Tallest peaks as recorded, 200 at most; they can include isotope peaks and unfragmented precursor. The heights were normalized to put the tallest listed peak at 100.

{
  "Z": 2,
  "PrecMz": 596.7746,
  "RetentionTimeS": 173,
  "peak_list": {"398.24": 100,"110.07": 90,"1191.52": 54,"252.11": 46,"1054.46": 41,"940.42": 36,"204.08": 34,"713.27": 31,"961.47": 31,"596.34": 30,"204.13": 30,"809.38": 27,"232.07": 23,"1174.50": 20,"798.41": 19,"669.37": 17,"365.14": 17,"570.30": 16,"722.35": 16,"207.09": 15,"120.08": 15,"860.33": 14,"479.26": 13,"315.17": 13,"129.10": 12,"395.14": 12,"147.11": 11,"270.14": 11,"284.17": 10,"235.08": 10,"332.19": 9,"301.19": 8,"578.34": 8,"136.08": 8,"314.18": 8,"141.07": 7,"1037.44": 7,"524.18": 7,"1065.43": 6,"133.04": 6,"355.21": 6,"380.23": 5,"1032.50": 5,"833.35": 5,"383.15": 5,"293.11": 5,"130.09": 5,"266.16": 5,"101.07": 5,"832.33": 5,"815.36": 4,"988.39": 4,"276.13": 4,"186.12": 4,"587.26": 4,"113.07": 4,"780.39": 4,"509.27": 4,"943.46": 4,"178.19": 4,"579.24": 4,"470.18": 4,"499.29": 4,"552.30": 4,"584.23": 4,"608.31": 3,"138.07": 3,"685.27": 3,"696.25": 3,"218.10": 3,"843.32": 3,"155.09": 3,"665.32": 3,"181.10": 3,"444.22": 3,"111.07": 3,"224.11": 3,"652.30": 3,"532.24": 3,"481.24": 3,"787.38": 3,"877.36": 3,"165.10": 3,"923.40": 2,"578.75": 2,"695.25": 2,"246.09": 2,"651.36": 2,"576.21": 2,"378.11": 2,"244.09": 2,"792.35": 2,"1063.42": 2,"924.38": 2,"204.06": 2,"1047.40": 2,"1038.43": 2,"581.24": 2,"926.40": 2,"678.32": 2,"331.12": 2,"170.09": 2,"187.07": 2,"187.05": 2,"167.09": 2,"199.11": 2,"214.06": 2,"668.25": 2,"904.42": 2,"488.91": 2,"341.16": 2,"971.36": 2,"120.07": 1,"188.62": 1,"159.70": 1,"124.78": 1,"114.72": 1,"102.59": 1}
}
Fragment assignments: y1 +K 147.11; y2 +H 284.17; y3 +A 355.21; y5 +SQ 570.30; y6 +V 669.37; y7 +E 798.41; y8 +Y 961.47; y8^2+ 481.24; y9 +A 1032.50; b2 +C[Carbamidomethyl]A 232.07; b3 +Y 395.14; b4 +E 524.18; y1-H2O 129.10; y1-NH3 130.09; y2-H2O 266.16; y6-H2O 651.36; y7-H2O 780.39; y8-H2O 943.46; b2-H2O 214.06; a1 133.04; a2 204.08; internal VSQ 315.17; Imm-Q 101.07; Imm-H 110.07; Imm-Y 136.08; Imm-H iso1 111.07
Best candidate: C[Carbamidomethyl]AYEVSQAHK
Estimated probability: 99%
Molecular formula: C50H77N15O17S
Theoretical neutral mass: 1191.5343 Da
Error: +0.3 ppm
Intensity explained: 32%
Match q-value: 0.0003
Residues whose order the peaks leave open: S6-Q7
Apparently also in the isolation window: HNMSGGEFQGK (2+, m/z 596.27): y2 204.13; b2 252.11; y3 332.19; b3 383.15; b4 470.18; y4 479.26; b6 584.23; y6 665.32; b7 713.27; y7 722.35; y8 809.38; b8 860.33; y9 940.42; b9 988.39; y10 1054.46

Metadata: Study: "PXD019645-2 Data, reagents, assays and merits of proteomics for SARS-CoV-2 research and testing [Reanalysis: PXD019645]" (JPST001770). The protease here was trypsin. The mass spectrometer used for acquisition was Orbitrap Fusion Lumos.